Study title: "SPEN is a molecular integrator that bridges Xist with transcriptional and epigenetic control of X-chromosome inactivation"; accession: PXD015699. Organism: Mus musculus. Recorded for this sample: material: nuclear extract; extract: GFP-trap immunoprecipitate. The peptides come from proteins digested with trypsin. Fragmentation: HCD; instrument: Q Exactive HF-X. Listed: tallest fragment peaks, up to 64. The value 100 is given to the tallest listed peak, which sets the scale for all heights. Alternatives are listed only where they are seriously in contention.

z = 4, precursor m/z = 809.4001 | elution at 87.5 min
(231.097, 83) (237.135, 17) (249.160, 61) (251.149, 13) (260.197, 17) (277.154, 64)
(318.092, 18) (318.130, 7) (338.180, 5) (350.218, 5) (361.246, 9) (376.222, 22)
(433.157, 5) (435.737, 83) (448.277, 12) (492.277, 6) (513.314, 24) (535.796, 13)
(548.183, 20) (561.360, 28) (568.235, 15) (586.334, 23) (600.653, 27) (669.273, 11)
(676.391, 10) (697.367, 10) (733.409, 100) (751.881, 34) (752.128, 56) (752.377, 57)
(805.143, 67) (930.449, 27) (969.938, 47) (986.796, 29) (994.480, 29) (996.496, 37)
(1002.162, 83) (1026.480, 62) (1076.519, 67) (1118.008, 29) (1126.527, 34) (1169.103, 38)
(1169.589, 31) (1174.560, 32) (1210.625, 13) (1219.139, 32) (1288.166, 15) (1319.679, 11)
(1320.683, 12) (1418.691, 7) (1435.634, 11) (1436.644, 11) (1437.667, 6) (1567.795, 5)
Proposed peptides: {"TESDDLHTFLFEIRETTESLHGDISTLK": "99%"}
Monoisotopic mass: 3233.5728 Da | Precursor error: -0.5 ppm | Explained intensity: 58% | Bond coverage: 15 of 27 | Species: Mus musculus | Order taken from the database: T1-E2, L6-H7, T8-E12, I13-E18, L27-K28
Fragment ions: 260.197 y2 | 361.246 y3 | 448.277 y4 | 561.360 y5 | 676.391 y6 | 733.409 y7 | 435.737 y8(2+) | 492.277 y9(2+) | 535.796 y10(2+) | 600.653 y16(3+) | 1219.139 y21(2+) | 1002.162 y26(3+) | 751.881 y26(4+) | 231.097 b2 | 318.130 b3 | 433.157 b4 | 548.183 b5 | 1435.634 b12 | 1126.527 b19(2+) | 1437.667 b25(2+) | 1210.625 y21-NH3(2+) | 1118.008 b19-NH3(2+) | 1174.560 b20-NH3(2+) | 805.143 parent-NH3(4+) | 251.149 internal-LH | 318.092 internal-SDD | 338.180 internal-SLH | 752.128 y26(4+) isotope | 752.377 y26(4+) 2nd isotope | 1436.644 b12 isotope